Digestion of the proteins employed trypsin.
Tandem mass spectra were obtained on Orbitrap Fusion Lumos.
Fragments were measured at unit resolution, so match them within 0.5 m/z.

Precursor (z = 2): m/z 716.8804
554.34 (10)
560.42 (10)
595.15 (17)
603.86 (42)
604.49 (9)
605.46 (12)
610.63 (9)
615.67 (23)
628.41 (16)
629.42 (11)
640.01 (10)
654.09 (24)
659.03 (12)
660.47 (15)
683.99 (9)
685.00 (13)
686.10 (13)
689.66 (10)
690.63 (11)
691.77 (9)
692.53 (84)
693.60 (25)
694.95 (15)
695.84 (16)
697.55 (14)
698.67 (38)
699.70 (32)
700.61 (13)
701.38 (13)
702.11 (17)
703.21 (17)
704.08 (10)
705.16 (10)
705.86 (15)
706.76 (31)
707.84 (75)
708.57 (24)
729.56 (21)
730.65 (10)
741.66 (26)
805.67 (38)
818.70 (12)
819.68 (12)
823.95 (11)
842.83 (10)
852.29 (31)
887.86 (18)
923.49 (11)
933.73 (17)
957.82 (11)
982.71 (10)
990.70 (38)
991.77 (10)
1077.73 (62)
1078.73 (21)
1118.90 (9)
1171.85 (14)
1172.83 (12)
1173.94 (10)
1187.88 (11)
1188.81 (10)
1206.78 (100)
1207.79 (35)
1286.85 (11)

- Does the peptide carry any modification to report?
  No modifications to list.

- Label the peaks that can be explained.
  603.86 is y11++ | 605.46 is y5 | 628.41 is b6 | 660.47 is y12++ | 692.53 is y6 | 693.60 is y6 isotope | 707.84 is p-H2O++ | 741.66 is b7 | 805.67 is y7 | 933.73 is y8 | 990.70 is y9 | 991.77 is y9 isotope | 1077.73 is y10 | 1078.73 is y10 isotope | 1206.78 is y11 | 1207.79 is y11 isotope | 1286.85 is b12

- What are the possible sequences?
  #1 LIESGQISEETVK, probability 0.99

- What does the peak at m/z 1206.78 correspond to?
  Peak m/z 1206.78 -> y11: the last 11 residues (ESGQISEETVK), charge 1+.

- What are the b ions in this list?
  b6, b7 and b12.